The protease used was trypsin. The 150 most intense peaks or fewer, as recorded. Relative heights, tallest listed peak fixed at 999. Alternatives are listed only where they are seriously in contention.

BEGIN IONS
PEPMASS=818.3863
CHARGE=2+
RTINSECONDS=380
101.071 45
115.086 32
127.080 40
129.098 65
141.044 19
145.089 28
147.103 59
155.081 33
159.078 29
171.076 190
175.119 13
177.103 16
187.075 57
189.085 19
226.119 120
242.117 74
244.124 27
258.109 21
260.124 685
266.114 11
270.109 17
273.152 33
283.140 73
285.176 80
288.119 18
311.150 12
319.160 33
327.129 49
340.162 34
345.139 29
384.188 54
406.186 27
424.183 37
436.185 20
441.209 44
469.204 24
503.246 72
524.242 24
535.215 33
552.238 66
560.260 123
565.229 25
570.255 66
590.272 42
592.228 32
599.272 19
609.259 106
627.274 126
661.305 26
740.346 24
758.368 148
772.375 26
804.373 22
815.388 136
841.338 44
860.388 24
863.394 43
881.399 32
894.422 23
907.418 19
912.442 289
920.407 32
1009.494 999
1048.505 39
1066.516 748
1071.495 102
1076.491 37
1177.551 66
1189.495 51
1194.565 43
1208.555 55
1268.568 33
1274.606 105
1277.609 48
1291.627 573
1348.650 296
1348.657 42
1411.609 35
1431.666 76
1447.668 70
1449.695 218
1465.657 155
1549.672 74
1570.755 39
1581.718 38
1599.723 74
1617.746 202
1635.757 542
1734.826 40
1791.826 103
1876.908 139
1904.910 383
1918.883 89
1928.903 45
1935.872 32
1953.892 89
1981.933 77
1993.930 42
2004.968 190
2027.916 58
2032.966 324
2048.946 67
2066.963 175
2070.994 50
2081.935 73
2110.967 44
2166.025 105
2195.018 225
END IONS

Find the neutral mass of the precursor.
1634.758 Da [(m/z − 1.00728) × 2].

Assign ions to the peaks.
319.160 (y3 +GDK), 503.246 (y5 +PS), 560.260 (y6 +G), 758.368 (y8 +PT), 815.388 (y9 +G), 912.442 (y10 +P), 1009.494 (y11 +P), 1066.516 (y12 +G), 1194.565 (y13 +Q), 1291.627 (y14 +P), 1348.650 (y15 +G), 1449.695 (y16 +T), 288.119 (b3 +GET), 345.139 (b4 +G), 570.255 (b6 +PQ), 627.274 (b7 +G), 1076.491 (b12), 894.422 (y10-H2O), 1048.505 (y12-H2O), 1177.551 (y13-NH3), 1274.606 (y14-NH3), 270.109 (b3-H2O), 327.129 (b4-H2O), 424.183 (b5-H2O), 552.238 (b6-H2O), 609.259 (b7-H2O), 860.388 (b10-H2O), 159.078 (a2), 260.124 (a3), 1635.757 (parent), 155.081 (int. GP), 226.119 (int. PQ), 283.140 (int. GPQ), 340.162 (int. GPQG), 384.188 (int. TGPQ), 101.071 (Q immonium)

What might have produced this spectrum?
GETGPQGPPGPTGPSGDK
Reliability: 0.99

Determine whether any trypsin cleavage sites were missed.
Zero missed sites.